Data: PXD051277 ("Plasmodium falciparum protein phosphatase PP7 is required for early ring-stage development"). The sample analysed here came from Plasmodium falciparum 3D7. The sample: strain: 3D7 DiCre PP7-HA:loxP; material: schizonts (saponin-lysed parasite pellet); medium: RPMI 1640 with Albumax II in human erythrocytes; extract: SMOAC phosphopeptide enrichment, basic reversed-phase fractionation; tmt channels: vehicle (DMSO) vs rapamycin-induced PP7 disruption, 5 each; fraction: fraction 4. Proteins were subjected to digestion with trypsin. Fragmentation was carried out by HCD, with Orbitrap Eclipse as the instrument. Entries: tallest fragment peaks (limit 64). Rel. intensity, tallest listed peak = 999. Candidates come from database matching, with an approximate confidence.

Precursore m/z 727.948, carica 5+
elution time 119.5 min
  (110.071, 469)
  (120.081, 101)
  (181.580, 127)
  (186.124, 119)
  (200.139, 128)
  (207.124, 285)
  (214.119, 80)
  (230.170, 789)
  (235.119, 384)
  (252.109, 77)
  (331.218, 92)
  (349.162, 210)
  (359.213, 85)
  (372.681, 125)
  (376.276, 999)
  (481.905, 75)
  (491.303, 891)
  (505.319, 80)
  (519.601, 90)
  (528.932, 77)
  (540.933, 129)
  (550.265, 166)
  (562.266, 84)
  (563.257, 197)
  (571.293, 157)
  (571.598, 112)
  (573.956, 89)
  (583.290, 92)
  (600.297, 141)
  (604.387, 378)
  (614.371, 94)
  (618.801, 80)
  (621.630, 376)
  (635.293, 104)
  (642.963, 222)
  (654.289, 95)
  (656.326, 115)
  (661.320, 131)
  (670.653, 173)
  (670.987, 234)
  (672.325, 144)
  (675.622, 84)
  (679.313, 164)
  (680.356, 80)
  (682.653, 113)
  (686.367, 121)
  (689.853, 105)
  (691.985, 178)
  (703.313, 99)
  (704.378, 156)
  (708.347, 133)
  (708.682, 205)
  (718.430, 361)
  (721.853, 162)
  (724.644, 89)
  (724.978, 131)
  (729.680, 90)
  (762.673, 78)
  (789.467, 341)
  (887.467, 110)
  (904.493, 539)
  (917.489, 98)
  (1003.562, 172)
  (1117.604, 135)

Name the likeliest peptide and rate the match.
(+229.16)-EM(+15.99)EHM(+15.99)DK(+229.16)DS(+79.97)HVDFIPHNVDANLDK(+229.16) (prob. 99%)

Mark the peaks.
[(376.276, "y1"), (491.303, "y2"), (230.170, "tag ion"), (904.493, "y6"), (110.071, "imm H"), (235.119, "internal PH"), (604.387, "y3"), (718.430, "y4"), (789.467, "y5"), (207.124, "internal PH-CO"), (349.162, "internal PHN"), (563.257, "internal PHNVD"), (1003.562, "y7"), (571.293, "b3-CH4SO"), (1117.604, "y8"), (708.347, "p-H3PO4^5"), (724.978, "b13^3 13C"), (186.124, "internal NV-CO"), (887.467, "y6-NH3"), (635.293, "b3"), (120.081, "imm F"), (331.218, "a1"), (724.644, "b13^3"), (359.213, "b1"), (675.622, "b12^3"), (214.119, "internal NV"), (252.109, "internal HN")]

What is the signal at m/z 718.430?
Identity of m/z 718.430: y4 - the last 4 residues (NLDK), charge 1+.

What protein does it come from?
Uncharacterized protein (PF3D7_1237900, Q8I544), residues 318 to 341.

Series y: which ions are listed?
y1, y2, y3, y4, y5, y6, y7 and y8.